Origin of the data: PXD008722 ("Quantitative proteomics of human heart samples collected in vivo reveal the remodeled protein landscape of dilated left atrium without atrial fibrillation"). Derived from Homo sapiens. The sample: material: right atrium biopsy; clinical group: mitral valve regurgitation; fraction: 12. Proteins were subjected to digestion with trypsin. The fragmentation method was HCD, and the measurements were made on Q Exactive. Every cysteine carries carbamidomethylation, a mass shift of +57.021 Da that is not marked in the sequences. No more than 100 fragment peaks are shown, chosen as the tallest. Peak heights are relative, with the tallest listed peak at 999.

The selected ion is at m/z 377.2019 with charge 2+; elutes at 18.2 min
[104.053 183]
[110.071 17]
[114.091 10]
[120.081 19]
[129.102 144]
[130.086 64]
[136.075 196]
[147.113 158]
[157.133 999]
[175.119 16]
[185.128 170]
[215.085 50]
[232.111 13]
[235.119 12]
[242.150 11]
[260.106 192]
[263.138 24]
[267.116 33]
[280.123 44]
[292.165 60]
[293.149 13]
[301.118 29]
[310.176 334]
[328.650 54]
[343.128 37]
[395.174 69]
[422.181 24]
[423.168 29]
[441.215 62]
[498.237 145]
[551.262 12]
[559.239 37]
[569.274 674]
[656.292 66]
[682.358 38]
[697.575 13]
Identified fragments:
104.053 imm. M
129.102 y1-H2O
130.086 y1-NH3
136.075 imm. Y
147.113 y1
157.133 a2
185.128 b2
242.150 internal IAG
260.106 internal AGM
292.165 y2-H2O
293.149 y2-NH3
310.176 y2
423.168 internal AGMY
441.215 y3
498.237 y4
569.274 y5
682.358 y6
Best match: AIAGMYK
Est. probability: 0.95
Not ruled out: ALAMGYK (prob. 0.05)
Different peptides fit this precursor.
Modifications: none; Elemental formula: C34H56N8O9S; Calculated mass: 752.3891 Da; Mass error: +0.2 ppm; Matched intensity: 86%; Protein: Protein PRRC1 (PRRC1, Q96M27); Order not shown by the fragments: none